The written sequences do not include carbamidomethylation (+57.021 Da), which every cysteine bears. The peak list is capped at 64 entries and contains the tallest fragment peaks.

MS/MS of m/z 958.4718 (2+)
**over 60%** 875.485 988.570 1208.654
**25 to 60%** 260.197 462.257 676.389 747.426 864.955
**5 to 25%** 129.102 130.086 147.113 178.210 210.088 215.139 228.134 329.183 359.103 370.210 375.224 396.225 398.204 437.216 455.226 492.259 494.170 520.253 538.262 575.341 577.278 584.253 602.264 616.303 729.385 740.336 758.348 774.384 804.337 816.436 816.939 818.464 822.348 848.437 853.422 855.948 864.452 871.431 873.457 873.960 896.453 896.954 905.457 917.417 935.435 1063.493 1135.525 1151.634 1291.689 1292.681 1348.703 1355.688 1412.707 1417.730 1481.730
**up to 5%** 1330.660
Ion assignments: y1 +K at 147.113, y2 +L at 260.197, y3 +D at 375.224, y4 +S at 462.257, y5 +I at 575.341, y6 +T at 676.389, y7 +A at 747.426, y8 +A at 818.464, y9 +G at 875.485, y10 +L at 988.570, y11 +Y at 1151.634, y12 +G at 1208.654, y13 +M[Oxidation] at 1355.688, y14 +G at 1412.707, y1-H2O at 129.102, y1-NH3 at 130.086, y13-CH4SO at 1291.689, y14-CH4SO at 1348.703, y15-H2O at 1481.730, y17-H2O++ at 871.431, internal TI at 215.139, y13-CH4SO isotope at 1292.681
Match: [Acetyl]-GGLM[Oxidation]SGM[Oxidation]GYLGAATISDLK
P(correct): 90%
Elemental formula: C81H134N20O29S2
Precursor mass error: +11.7 ppm
Explained intensity: 58%
Precursor neutral mass: 1914.929 Da

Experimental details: Taxonomy: Borreliella burgdorferi. Sample details: run type: fraction series; strain: B31-5A4; extract: total proteome, high pH reversed-phase fractionation; fraction: fraction 13.